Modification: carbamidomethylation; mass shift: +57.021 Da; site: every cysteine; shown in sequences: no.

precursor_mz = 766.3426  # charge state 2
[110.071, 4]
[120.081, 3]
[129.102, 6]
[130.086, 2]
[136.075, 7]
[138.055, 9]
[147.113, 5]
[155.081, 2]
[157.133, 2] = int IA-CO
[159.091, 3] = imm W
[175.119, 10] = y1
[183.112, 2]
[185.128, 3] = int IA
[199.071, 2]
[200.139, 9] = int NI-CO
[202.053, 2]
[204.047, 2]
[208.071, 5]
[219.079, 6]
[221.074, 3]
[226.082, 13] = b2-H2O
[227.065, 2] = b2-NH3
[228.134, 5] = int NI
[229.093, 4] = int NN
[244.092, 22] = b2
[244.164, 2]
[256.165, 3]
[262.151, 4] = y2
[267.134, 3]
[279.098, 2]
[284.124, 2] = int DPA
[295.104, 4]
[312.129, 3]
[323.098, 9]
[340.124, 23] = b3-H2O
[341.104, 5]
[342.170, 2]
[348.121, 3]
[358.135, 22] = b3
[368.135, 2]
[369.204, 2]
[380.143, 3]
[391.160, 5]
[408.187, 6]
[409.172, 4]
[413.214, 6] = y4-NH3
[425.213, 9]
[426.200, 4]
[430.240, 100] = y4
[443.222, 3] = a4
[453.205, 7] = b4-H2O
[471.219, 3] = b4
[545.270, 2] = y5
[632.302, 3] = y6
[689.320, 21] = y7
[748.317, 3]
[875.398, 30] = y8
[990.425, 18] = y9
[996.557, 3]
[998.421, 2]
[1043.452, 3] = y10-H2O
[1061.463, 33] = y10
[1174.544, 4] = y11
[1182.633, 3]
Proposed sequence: ENNIADWGSDPASR
Conf.: 99%
Modifications: none
Formula: C63H94N20O25
Share of listed intensity explained: 72%
Bond coverage: 11 of 13
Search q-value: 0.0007
Precursor neutral mass: 1530.671 Da
Order taken from the database: E1-N2, P11-A12

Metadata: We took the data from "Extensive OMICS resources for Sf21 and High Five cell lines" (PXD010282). Species in the dataset: Spodoptera frugiperda and Trichoplusia ni. Recorded for this sample: strain: Sf21; material: cells; extract: tryptic peptides, high pH reversed-phase prefractionated; method: MaxQuant Andromeda peak list, HCD FTMS. Proteolysis: trypsin. Fragments with a clear isotope pattern were recalculated as singly charged ions.